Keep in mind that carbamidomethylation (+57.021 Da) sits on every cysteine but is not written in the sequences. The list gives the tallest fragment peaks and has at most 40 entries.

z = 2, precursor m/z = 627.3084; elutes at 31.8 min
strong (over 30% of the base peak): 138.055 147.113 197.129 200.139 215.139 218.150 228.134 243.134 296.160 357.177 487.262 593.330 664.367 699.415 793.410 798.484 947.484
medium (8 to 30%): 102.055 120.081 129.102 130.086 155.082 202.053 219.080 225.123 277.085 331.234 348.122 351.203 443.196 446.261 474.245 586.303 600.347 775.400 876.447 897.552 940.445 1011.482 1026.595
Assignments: a2 215.139 | y7 793.410 | y6 664.367 | y5 593.330 | y2-18 200.139 | b2 243.134 | y1 147.113 | y9-64 947.484 | b3-18 296.160 | y2 218.150 | y9 1011.482 | y3 331.234 | y8 940.445 | y1-18 129.102 | internal AM[Oxidation]E 348.122 | y4 446.261 | immonium F 120.081 | b4-18 443.196 | y8-64 876.447 | b2-18 225.123 | internal M[Oxidation]E 277.085 | internal AM[Oxidation] 219.080 | y7-18 775.400 | a1 102.055 | y1-17 130.086
Peptide candidates:
1) ELAM[Oxidation]EAFDLAK (confidence 99%)
Molecular formula: C55H88N12O19S
Calculated mass: 1252.6009 Da
Precursor mass error: +1.0 ppm
Share of listed intensity explained: 65%
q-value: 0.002
Taxon: Legionella pneumophila
Order not fixed by the main ion series: E1-L2

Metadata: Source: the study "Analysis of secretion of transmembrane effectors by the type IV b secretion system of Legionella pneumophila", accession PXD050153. Organism: Legionella pneumophila. Proteins were subjected to digestion with trypsin. The instrument was Q Exactive, and the fragmentation method was HCD.